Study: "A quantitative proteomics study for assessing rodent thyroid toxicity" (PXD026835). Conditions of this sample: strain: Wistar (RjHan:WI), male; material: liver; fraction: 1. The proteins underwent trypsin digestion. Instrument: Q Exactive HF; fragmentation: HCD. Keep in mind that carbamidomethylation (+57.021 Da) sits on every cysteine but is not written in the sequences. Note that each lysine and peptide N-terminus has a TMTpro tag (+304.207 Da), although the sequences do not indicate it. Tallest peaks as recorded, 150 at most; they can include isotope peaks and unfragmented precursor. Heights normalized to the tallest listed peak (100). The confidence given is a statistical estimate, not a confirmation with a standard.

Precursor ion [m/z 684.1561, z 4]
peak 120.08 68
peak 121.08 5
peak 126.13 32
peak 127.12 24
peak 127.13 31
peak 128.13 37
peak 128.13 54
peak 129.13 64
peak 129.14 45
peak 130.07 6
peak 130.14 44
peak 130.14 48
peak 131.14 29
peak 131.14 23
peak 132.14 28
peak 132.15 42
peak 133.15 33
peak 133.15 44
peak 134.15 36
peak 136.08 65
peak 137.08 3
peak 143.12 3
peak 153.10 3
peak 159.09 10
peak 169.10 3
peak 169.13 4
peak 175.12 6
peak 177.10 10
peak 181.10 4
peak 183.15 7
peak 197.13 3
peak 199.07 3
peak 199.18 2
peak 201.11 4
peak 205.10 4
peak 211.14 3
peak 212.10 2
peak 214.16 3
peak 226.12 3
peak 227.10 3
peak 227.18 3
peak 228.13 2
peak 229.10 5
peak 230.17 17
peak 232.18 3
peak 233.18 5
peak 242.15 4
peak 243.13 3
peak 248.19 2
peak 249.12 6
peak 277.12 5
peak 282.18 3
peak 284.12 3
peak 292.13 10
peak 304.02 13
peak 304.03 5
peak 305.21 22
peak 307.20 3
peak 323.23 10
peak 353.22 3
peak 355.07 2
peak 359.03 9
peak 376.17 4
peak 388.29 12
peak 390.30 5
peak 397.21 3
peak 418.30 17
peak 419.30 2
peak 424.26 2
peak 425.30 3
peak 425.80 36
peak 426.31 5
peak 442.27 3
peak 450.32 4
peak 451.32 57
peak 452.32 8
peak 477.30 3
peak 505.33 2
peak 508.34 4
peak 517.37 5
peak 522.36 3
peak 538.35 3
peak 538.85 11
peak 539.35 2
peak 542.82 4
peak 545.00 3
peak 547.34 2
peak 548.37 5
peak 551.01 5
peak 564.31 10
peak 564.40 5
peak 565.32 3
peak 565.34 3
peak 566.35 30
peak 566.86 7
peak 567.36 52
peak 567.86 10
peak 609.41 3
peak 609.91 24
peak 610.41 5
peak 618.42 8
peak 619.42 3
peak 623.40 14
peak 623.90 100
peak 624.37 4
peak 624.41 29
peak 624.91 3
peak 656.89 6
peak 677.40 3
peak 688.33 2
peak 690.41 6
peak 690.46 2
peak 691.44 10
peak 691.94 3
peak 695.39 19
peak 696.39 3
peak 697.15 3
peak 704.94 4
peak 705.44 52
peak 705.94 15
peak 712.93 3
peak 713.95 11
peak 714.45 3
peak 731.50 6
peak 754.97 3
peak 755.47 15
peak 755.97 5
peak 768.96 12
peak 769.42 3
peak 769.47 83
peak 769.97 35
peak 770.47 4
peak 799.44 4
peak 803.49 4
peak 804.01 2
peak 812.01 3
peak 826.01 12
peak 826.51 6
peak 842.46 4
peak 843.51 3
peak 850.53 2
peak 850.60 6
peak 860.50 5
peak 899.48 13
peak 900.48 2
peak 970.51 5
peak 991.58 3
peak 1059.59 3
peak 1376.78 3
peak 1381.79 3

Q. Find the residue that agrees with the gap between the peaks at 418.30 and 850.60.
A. Subtraction gives 432.30, which matches the residue mass of lysine (K) with a TMTpro tag (432.30).

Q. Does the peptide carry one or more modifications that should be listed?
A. None to report.

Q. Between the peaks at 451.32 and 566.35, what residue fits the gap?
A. They sit 115.03 apart, and that matches aspartate (D) (residue mass 115.03).

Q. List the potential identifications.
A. LKPEGLYQLLAGFEDK [0.99]

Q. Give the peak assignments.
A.
immonium F 120.08
immonium F iso1 121.08
reporter ion 126.13
reporter ion 127.12
reporter ion 127.13
reporter ion 128.13
reporter ion 128.13
reporter ion 129.13
reporter ion 129.14
reporter ion 130.14
reporter ion 130.14
reporter ion 131.14
reporter ion 131.14
reporter ion 132.14
reporter ion 132.15
reporter ion 133.15
reporter ion 133.15
reporter ion 134.15
immonium Y 136.08
immonium Y iso1 137.08
GF-CO internal 177.10
LL-CO internal 199.18
GF internal 205.10
QL-CO internal 214.16
PE internal 227.10
LL internal 227.18
QL internal 242.15
FE-CO internal 249.12
FE internal 277.12
PEG internal 284.12
YQ internal 292.13
cleaved tag 305.21
a1 390.30
PEGL internal 397.21
b1 418.30
b1 iso1 419.30
b2^2 425.80
b2^2 iso1 426.31
y1 451.32
y1 iso1 452.32
b4^2 538.85
b4^2 iso1 539.35
y2 566.35
b5^2 567.36
b5^2 iso1 567.86
b6^2 623.90
b6^2 iso1 624.41
b6^2 iso2 624.91
PEGLYQ internal 688.33
y3 695.39
y3 iso1 696.39
b7^2 705.44
b7^2 iso1 705.94
b8^2 769.47
b8^2 iso1 769.97
b8^2 iso2 770.47
b9^2 826.01
b9^2 iso1 826.51
y4 842.46
b2 850.60
y5 899.48
y5 iso1 900.48
y6 970.51

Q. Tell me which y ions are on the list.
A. y1, y2, y3, y4, y5 and y6.